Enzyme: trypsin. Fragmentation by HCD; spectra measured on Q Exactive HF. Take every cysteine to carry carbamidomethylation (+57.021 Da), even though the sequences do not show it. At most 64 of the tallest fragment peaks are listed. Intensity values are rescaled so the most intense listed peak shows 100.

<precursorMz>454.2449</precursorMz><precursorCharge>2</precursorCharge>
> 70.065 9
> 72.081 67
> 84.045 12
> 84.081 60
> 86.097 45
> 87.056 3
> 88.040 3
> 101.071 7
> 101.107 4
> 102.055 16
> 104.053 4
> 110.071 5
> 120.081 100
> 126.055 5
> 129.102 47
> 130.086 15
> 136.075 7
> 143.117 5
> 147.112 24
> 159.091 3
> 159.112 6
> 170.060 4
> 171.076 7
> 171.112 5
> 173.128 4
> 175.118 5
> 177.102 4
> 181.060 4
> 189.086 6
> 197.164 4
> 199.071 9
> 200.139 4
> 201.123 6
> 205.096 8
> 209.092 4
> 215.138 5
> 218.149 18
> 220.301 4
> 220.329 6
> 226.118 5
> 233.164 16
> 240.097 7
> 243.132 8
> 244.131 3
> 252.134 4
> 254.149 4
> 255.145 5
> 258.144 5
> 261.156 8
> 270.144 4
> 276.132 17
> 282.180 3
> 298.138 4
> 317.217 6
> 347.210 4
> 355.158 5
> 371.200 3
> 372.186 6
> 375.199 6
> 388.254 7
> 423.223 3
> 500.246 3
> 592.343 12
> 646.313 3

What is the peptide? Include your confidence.
1. ESVGFAVAK [0.90]

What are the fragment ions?
y1 147.11, y2 218.15, y3 317.22, y4 388.25, y6 592.34, y1-H2O 129.10, y1-NH3 130.09, y2-H2O 200.14, y2-NH3 201.12, b2-H2O 199.07, b3-H2O 298.14, b4-H2O 355.16, a1 102.06, a2 189.09, internal AV-CO 143.12, internal AV 171.11, internal GF-CO 177.10, internal GF 205.10, internal GFA 276.13, internal VGFA 375.20, V immonium 72.08, E-H2O immonium 84.05, K-NH3 immonium 84.08, K immonium 101.11, F immonium 120.08